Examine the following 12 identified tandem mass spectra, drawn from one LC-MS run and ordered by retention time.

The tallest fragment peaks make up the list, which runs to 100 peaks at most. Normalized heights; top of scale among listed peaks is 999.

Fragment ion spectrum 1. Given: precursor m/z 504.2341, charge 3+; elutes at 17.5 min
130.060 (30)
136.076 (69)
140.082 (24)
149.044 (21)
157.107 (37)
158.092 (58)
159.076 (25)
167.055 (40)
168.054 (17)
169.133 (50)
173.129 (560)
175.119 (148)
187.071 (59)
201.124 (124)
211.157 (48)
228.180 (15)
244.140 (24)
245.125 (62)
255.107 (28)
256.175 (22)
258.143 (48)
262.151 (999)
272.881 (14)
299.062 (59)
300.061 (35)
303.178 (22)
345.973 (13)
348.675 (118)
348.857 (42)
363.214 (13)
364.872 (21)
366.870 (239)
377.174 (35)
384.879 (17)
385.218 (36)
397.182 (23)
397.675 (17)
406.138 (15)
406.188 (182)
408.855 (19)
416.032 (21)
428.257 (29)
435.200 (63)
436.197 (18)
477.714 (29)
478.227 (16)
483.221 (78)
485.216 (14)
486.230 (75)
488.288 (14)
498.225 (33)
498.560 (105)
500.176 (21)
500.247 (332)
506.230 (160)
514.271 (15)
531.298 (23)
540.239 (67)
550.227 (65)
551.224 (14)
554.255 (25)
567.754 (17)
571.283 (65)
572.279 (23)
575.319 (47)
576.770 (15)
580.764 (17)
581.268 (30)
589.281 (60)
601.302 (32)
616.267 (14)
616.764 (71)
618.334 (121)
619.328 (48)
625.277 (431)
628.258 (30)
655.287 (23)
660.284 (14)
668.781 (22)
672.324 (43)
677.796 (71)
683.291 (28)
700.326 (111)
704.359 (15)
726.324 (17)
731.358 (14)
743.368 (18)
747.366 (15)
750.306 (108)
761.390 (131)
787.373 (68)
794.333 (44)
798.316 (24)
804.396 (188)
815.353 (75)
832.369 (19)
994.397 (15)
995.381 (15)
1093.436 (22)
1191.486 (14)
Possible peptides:
* RVEDAEDRYDSR, 0.99
Molecular formula: C60H95N21O25; Monoisotopic mass: 1509.6808 Da; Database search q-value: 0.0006; Protein match: Uncharacterized protein (GCM10007049_04450, A0A918UJ09); Position in protein: 233-244; Taxon: Echinicola pacifica; Observed mass: 1509.680 Da
Annotation:
y2 262.151
b10^2 625.277
b4 500.247
y6^2 406.188
y8^2 506.230
y1 175.119
y5^2 348.675
b6 700.326
prec-NH3^3 498.560
b4-NH3 483.221
b7 815.353
b8^2 486.230
b10-NH3^2 616.764
y11^2 677.796
imm Y 136.076
y4 540.239
b5 571.283
internal-DRYD 550.227
internal-DRY 435.200
y2-NH3 245.125
internal-DA 187.071
y1-NH3 158.092
y6-NH3 794.333
y1-H2O 157.107
b3 385.218
y3 377.174
prec-H2O^3 498.225
y10^2 628.258
b8-NH3^2 477.714
b6-NH3 683.291
internal-DA-CO 159.076
b5-NH3 554.255
y2-H2O 244.140
b7-NH3 798.316
y6-H2O^2 397.182
b2 256.175
b11^2 668.781
b9^2 567.754
y6-NH3^2 397.675
a2 228.180
b11-NH3^2 660.284
b10-H2O^2 616.267

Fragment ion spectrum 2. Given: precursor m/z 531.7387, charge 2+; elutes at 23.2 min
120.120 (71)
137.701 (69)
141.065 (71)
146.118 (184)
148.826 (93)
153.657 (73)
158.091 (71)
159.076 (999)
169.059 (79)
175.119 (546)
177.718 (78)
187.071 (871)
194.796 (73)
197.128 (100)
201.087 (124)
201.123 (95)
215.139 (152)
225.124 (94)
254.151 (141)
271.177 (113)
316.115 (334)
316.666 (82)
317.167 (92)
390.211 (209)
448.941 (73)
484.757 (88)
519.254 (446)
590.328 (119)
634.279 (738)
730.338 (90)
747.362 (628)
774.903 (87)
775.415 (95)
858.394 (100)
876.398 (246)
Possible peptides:
* DAELDETNR, 0.99
Molecular formula: C41H67N13O20; Monoisotopic mass: 1061.4625 Da; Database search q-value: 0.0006; Protein match: ubiquitinyl hydrolase 1 (PTSG_07883, F2UGL5); Position in protein: 3735-3743; Taxon: Salpingoeca rosetta; Observed mass: 1061.463 Da
Annotation:
a2 159.076
b2 187.071
y5 634.279
y6 747.362
y1 175.119
y4 519.254
b3 316.115
y7 876.398
y3 390.211
internal-AE 201.087
y7-H2O 858.394
y6-NH3 730.338
b2-H2O 169.059
y1-NH3 158.091

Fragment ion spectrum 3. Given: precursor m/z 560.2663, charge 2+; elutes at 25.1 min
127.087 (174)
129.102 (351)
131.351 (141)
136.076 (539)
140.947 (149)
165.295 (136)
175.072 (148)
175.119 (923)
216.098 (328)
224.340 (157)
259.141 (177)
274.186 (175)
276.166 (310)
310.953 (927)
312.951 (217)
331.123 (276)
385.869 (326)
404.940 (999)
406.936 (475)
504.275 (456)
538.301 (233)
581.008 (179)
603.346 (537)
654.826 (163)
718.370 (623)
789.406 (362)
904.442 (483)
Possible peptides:
* TNDADVVETR, 0.99
Molecular formula: C44H74N14O20; Monoisotopic mass: 1118.5204 Da; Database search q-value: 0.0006; Protein match: Guanylate cyclase (PTSG_05045, F2U9D1); Position in protein: 1031-1040; Taxon: Salpingoeca rosetta; Observed mass: 1118.518 Da
Annotation:
y1 175.119
y6 718.370
y5 603.346
y8 904.442
y4 504.275
y7 789.406
b2 216.098
y2 276.166
b3 331.123
y2-NH3 259.141

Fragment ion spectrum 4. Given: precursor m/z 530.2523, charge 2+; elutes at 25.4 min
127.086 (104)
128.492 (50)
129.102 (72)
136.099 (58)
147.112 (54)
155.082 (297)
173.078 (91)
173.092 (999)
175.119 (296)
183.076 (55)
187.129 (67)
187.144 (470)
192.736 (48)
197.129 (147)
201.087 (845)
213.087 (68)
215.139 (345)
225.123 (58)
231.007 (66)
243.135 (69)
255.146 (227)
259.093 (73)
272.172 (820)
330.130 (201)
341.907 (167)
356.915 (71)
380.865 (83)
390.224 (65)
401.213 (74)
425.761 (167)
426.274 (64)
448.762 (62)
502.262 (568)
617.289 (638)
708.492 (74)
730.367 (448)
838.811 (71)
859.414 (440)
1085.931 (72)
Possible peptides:
* AEEIDTEPR, 0.99
Molecular formula: C43H70N12O19; Monoisotopic mass: 1058.4880 Da; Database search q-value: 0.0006; Protein match: WD repeat-containing protein 19 (PTSG_12128, F2U6M0); Position in protein: 421-429; Taxon: Salpingoeca rosetta; Observed mass: 1058.490 Da
Annotation:
a2 173.092
b2 201.087
y2 272.172
y5 617.289
y4 502.262
y6 730.367
y7 859.414
internal-EI-CO 215.139
y1 175.119
y2-NH3 255.146
b3 330.130
y3 401.213
internal-EE 259.093
internal-EI 243.135
internal-EI-H2O 225.123
b2-H2O 183.076

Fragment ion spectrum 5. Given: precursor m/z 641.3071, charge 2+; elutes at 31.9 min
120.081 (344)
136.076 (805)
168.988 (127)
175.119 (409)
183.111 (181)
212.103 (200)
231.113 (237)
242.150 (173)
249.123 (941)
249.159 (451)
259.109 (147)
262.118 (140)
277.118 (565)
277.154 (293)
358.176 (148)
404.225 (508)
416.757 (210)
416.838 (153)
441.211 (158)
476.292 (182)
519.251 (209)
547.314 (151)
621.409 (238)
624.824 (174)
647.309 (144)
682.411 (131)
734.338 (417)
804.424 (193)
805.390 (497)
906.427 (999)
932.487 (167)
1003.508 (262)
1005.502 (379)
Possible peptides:
* EFVTASQDGTAR, 0.99
Molecular formula: C53H84N16O21; Monoisotopic mass: 1280.5997 Da; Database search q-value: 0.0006; Protein match: AAA+ ATPase domain-containing protein (PTSG_03812, F2U5G5); Position in protein: 1625-1636; Taxon: Salpingoeca rosetta; Observed mass: 1280.600 Da
Annotation:
y9 906.427
a2 249.123
b2 277.118
y4 404.225
y7 734.338
y1 175.119
y10 1005.502
imm F 120.081
y5 519.251
b3-H2O 358.176
b2-H2O 259.109
y6 647.309

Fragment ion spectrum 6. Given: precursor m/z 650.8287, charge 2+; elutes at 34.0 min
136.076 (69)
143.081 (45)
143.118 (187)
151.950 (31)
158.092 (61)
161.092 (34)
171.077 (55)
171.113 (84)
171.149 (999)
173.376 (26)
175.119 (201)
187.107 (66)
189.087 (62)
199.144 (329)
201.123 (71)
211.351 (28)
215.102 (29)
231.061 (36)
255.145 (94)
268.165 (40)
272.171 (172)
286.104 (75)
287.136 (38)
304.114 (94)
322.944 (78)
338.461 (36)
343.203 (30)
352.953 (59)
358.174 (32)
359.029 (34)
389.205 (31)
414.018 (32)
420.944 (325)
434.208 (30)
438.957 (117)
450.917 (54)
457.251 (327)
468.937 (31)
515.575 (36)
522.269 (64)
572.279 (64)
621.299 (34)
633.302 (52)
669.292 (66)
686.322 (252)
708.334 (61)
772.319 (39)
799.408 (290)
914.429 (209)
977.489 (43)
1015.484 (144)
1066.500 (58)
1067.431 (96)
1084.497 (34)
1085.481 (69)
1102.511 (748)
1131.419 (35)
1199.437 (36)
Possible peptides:
* VVSTDINDNAPR, 0.99
Molecular formula: C53H89N17O21; Monoisotopic mass: 1299.6419 Da; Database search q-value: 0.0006; Protein match: protein-tyrosine-phosphatase (PTSG_11235, F2USU1); Position in protein: 2271-2282; Taxon: Salpingoeca rosetta; Observed mass: 1299.643 Da
Annotation:
a2 171.149
y10 1102.511
b2 199.144
y4 457.251
y7 799.408
y6 686.322
y8 914.429
y1 175.119
y2 272.171
y9 1015.484
internal-STD 304.114
y2-NH3 255.145
internal-STD-H2O 286.104
y10-NH3 1085.481
internal-VS 187.107
y6-NH3 669.292
y5 572.279
internal-ST 189.087
y1-NH3 158.092
internal-ST-H2O 171.077
b3-H2O 268.165
internal-ST-CO 161.092
y10-H2O 1084.497

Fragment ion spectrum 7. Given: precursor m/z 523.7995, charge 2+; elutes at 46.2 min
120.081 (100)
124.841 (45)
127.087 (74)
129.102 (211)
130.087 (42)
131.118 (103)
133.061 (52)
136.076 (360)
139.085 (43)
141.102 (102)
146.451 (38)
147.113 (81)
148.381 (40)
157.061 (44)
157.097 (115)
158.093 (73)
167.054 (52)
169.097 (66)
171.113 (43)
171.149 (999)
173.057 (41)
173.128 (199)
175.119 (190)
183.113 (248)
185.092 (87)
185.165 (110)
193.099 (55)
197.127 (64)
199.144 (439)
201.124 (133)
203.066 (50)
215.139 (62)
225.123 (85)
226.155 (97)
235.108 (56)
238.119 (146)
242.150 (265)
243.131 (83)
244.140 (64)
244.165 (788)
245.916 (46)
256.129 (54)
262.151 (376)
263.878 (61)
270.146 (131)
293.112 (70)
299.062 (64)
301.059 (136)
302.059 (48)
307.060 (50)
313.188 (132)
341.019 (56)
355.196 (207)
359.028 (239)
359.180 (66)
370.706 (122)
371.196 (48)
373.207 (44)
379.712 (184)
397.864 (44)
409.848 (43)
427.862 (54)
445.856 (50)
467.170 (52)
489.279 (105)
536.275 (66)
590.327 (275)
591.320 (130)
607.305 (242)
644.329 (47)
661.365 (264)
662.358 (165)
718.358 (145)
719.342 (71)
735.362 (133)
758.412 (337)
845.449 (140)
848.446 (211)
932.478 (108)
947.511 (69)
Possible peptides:
* VVLQAYEPK, 0.99
Molecular formula: C49H79N11O14; Monoisotopic mass: 1045.5808 Da; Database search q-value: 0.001; Protein match: Dynein (PTSG_09935, F2UNK1); Position in protein: 502-510; Taxon: Salpingoeca rosetta; Observed mass: 1045.584 Da
Annotation:
a2 171.149
y2 244.165
b2 199.144
imm Y 136.076
y5 607.305
y1-H2O 129.102
y7 848.446
y3-H2O 355.196
y6 735.362
internal-LQA 313.188
y2-H2O 226.155
y1 147.113
y8 947.511
y6-H2O^2 359.180
y4 536.275
y3 373.207
y1-NH3 130.087

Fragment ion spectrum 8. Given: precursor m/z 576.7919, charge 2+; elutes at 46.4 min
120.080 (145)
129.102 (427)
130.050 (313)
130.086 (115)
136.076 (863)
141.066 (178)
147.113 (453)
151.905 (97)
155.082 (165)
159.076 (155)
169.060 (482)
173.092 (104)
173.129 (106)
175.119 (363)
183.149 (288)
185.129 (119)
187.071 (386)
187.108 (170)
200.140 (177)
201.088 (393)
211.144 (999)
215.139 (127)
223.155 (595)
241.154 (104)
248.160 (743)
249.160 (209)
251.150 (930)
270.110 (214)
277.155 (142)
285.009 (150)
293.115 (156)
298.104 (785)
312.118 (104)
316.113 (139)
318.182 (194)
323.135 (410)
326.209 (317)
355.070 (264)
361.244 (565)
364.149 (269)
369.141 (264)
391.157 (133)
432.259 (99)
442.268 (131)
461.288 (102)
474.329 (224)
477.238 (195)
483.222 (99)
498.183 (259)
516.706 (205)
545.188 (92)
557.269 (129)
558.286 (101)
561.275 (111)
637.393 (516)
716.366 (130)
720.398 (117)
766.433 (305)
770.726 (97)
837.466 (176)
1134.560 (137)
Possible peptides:
* EGEAEYIITK, 0.99
Molecular formula: C51H81N11O19; Monoisotopic mass: 1151.5710 Da; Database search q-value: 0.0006; Protein match: ubiquitinyl hydrolase 1 (PTSG_09392, F2UMH7); Position in protein: 2479-2488; Taxon: Salpingoeca rosetta; Observed mass: 1151.569 Da
Annotation:
imm Y 136.076
b3-H2O 298.104
y2 248.160
y3 361.244
y5 637.393
b2-H2O 169.060
y1 147.113
y1-H2O 129.102
b2 187.071
y6 766.433
internal-AEY 364.149
b4-H2O 369.141
b5-H2O 498.183
y4 474.329
y7 837.466
a2 159.076
b3 316.113
y1-NH3 130.086

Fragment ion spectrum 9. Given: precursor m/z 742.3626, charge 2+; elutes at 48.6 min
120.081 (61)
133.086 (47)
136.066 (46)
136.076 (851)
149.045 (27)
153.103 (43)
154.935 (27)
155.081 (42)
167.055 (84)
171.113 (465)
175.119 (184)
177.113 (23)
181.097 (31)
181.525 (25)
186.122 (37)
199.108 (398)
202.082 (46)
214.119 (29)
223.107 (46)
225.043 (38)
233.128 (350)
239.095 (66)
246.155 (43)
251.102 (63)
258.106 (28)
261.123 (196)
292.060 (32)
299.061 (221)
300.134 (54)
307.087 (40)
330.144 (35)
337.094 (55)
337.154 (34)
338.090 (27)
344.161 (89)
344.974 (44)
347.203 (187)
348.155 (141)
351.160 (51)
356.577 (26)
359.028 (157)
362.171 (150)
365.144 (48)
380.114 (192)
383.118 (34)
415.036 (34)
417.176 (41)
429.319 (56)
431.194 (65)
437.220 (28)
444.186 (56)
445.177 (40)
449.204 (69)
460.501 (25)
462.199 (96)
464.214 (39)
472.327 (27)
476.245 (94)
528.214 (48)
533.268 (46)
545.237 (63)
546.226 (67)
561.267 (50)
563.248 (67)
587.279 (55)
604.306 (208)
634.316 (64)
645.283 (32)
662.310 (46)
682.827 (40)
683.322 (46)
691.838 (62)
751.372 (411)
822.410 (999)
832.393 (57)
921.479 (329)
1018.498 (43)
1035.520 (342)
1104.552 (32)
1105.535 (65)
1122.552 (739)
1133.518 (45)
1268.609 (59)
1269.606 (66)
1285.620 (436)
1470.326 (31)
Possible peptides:
* TPYSNVAFQETAR, 0.99
Molecular formula: C65H98N18O22; Monoisotopic mass: 1482.7103 Da; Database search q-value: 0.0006; Protein match: Outer dynein arm heavy chain beta (PTSG_09910, F2UNH5); Position in protein: 4365-4377; Taxon: Salpingoeca rosetta; Observed mass: 1482.711 Da
Annotation:
y7 822.410
imm Y 136.076
y10 1122.552
a2 171.113
y11 1285.620
y6 751.372
b2 199.108
internal-PY-CO 233.128
y9 1035.520
y8 921.479
y5 604.306
internal-PY 261.123
y3 347.203
y1 175.119
b3 362.171
internal-PYS 348.155
internal-PYSN 462.199
y4 476.245
b3-H2O 344.161
b4 449.204
b5 563.248
y10-NH3 1105.535
b4-H2O 431.194
a6 634.316
internal-YS 251.102
b5-H2O 545.237
y12^2 691.838
imm F 120.081
y5-NH3 587.279
internal-PYSNV 561.267
internal-YSN 365.144
internal-SN 202.082
internal-YS-CO 223.107
b6 662.310
y12-NH3^2 683.322
y2 246.155
y9-NH3 1018.498
y12-H2O^2 682.827
internal-YSNV 464.214
internal-NV-CO 186.122
internal-PYS-H2O 330.144
b6-NH3 645.283
y10-H2O 1104.552
b2-H2O 181.097
internal-NV 214.119
internal-QE 258.106

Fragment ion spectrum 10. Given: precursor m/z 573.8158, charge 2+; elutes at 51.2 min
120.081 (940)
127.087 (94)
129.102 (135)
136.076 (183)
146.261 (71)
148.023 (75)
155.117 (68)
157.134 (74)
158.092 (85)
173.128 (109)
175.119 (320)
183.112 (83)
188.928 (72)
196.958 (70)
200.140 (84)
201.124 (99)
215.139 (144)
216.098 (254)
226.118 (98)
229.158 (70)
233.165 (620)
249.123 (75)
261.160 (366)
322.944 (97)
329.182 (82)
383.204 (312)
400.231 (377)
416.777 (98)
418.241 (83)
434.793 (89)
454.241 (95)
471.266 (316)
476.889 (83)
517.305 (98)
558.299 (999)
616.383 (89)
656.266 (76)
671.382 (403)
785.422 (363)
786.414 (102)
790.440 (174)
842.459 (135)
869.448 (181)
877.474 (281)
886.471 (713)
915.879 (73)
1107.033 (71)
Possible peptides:
* LFTNLSAPQR, 0.99
Molecular formula: C51H83N15O15; Monoisotopic mass: 1145.6193 Da; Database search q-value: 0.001; Protein match: Uncharacterized protein (PTSG_12987, F2UPD9); Position in protein: 859-868; Taxon: Salpingoeca rosetta; Observed mass: 1145.617 Da
Annotation:
y5 558.299
imm F 120.081
y8 886.471
a2 233.165
y6 671.382
y3 400.231
b2 261.160
y7 785.422
y1 175.119
y4 471.266
y3-NH3 383.204
internal-TN 216.098
y8-NH3 869.448
internal-LS-CO 173.128
internal-LS 201.124
internal-PQ 226.118
y4-NH3 454.241
y1-NH3 158.092
internal-LS-H2O 183.112
internal-TNL 329.182
internal-FT 249.123

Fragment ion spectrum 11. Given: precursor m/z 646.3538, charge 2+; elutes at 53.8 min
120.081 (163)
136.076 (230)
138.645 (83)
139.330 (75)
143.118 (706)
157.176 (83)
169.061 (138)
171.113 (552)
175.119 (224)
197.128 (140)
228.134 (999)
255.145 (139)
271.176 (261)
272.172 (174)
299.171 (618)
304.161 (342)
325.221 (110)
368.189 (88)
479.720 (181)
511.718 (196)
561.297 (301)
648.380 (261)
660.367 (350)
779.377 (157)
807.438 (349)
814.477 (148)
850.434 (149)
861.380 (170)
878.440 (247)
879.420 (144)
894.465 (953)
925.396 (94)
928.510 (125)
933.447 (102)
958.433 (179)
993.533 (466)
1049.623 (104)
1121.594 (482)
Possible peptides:
* AVGAVSFVSTTPR, 0.99
Molecular formula: C57H94N16O18; Monoisotopic mass: 1290.6932 Da; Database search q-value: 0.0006; Protein match: TNFR-Cys domain-containing protein (PTSG_09083, F2UM60); Position in protein: 1251-1263; Taxon: Salpingoeca rosetta; Observed mass: 1290.693 Da
Annotation:
b3 228.134
y8 894.465
a2 143.118
b4 299.171
b2 171.113
y11 1121.594
y9 993.533
y6 660.367
y7 807.438
y5 561.297
a4 271.176
y1 175.119
y2 272.172
imm F 120.081
y2-NH3 255.145

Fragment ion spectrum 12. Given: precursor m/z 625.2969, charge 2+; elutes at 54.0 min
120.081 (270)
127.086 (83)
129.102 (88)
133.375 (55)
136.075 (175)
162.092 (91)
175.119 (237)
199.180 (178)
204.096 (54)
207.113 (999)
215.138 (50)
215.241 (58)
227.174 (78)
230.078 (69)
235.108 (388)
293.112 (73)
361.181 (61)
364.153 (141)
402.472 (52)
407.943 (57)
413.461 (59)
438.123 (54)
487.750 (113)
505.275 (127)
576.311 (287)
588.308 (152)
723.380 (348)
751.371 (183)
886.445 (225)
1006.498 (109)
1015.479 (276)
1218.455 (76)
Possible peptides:
* SFEYFATQTR, 0.99
Molecular formula: C57H80N14O18; Monoisotopic mass: 1248.5775 Da; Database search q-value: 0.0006; Protein match: ubiquitinyl hydrolase 1 (PTSG_12872, F2UMB7); Position in protein: 5372-5381; Taxon: Salpingoeca rosetta; Observed mass: 1248.579 Da
Annotation:
a2 207.113
b2 235.108
y6 723.380
y5 576.311
y8 1015.479
imm F 120.081
y1 175.119
y7 886.445
imm Y 136.075
b3 364.153
y4 505.275
internal-EY 293.112

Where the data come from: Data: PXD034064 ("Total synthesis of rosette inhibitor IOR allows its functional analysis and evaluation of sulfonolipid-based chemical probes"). Protein cleavage by trypsin.